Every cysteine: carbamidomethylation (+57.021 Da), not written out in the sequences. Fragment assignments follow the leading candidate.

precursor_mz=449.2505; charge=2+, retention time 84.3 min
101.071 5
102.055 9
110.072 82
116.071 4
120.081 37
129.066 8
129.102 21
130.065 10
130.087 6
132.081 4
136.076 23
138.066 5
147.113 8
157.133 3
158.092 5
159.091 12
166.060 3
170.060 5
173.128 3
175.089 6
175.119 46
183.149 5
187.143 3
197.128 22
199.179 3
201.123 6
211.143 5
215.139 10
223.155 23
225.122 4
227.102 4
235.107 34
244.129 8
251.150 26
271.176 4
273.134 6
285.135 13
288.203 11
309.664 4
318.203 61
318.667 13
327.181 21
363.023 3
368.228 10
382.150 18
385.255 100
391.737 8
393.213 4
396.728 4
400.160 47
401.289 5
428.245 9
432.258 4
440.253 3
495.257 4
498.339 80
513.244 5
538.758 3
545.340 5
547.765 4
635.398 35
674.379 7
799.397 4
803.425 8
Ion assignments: 175.119 -> y1 +R; 288.203 -> y2 +L; 385.255 -> y3 +P; 498.339 -> y4 +L; 635.398 -> y5 +H; 318.203 -> y5^2+; 391.737 -> y6^2+ +F; 400.160 -> b3 +DFH; 513.244 -> b4 +L; 158.092 -> y1-NH3; 271.176 -> y2-NH3; 368.228 -> y3-NH3; 382.150 -> b3-H2O; 235.107 -> a2; 183.149 -> int LP-CO; 211.143 -> int LP; 223.155 -> int HL-CO; 251.150 -> int HL; 285.135 -> int FH; 110.072 -> Imm-H; 120.081 -> Imm-F
Proposed sequence: DFHLPLR
How sure: confident
Intensity explained: 68%; Backbone bonds with an ion: 6 of 6; Protein's organism: Mus musculus; Order not fixed by the main ion series: none

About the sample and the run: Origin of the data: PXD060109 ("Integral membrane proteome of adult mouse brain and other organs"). This sample is of Mus musculus origin. The sample: genotype: wild type; material: lung; extract: integral membrane fraction (carbonate-extracted); time: adult. The proteins underwent trypsin digestion.